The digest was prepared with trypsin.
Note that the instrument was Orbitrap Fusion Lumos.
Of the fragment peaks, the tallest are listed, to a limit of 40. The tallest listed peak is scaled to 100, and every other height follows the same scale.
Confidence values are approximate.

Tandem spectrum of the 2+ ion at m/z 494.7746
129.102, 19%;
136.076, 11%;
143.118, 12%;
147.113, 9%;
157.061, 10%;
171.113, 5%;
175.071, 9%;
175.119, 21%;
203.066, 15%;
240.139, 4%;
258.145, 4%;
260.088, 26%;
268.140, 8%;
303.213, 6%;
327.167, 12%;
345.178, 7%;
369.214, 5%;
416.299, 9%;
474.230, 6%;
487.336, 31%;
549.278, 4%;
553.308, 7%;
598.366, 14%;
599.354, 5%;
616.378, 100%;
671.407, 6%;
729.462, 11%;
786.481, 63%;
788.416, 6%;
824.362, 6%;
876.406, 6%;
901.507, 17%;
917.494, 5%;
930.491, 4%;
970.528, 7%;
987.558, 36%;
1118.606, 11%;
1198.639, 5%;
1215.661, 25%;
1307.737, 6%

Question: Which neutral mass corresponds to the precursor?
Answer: Evaluating 2 × (m/z − 1.00728) gives 987.535 Da.

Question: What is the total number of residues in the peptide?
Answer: A total of 9 residues.

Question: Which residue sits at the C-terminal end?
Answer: Arginine (R)

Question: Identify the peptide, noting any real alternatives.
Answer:
* SDGIEALKR [firm]

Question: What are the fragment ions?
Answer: 143.12 [internal GI-CO] | 171.11 [internal GI] | 175.07 [a(2)] | 175.12 [y(1)] | 203.07 [b(2)] | 260.09 [b(3)] | 303.21 [y(2)] | 416.30 [y(3)] | 487.34 [y(4)] | 598.37 [y(5)-H2O] | 599.35 [y(5)-NH3] | 616.38 [y(5)] | 729.46 [y(6)] | 786.48 [y(7)] | 901.51 [y(8)]

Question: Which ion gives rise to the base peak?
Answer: mz=616.378; ion=y(5); description=the last 5 residues (EALKR), charge 1+

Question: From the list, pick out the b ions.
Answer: b2 and b3.

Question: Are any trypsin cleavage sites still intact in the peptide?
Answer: The peptide has 1, after K8.